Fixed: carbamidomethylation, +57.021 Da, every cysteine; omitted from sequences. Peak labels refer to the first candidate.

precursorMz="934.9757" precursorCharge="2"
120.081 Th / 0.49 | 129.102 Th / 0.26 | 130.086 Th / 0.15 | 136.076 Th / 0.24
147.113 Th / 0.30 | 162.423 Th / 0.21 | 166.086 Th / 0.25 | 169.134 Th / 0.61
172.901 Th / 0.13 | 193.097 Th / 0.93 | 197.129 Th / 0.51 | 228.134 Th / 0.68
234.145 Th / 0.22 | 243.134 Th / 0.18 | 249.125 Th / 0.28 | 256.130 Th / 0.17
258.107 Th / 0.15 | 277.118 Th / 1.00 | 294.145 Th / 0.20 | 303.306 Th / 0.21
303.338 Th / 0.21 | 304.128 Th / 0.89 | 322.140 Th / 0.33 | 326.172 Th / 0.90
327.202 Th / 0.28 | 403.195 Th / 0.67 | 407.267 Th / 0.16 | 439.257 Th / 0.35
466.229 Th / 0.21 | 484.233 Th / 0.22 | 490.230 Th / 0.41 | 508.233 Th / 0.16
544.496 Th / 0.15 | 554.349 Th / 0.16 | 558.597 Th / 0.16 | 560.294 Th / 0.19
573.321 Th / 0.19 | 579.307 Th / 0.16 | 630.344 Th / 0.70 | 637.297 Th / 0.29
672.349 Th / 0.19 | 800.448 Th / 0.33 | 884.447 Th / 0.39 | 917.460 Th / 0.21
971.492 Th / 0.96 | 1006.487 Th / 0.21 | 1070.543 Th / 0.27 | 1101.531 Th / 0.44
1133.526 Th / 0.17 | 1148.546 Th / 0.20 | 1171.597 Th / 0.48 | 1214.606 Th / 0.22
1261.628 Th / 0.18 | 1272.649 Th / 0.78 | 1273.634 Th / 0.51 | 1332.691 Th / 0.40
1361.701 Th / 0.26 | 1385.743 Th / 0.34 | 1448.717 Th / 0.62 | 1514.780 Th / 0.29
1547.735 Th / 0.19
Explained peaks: 120.081 is imm. F, 129.102 is y1-H2O, 130.086 is y1-NH3, 136.076 is imm. Y, 147.113 is y1, 228.134 is a3, 256.130 is b3, 326.172 is PVE internal, 407.267 is y3, 439.257 is PVEL internal, 466.229 is b5-H2O, 484.233 is b5, 579.307 is b6-H2O, 884.447 is y7, 971.492 is y8, 1070.543 is y9, 1171.597 is y10, 1272.649 is y11, 1385.743 is y12, 1514.780 is y13
Possible identities:
  SAPVELTTVSGYQEFLK - 0.90
Modifications: none
Molecular formula: C85H133N19O28
Monoisotopic mass: 1867.9567 Da
Precursor mass error: -10.6 ppm
Bonds covered: 10 of 16
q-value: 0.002

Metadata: Digestion protease: trypsin. Fragmentation: HCD.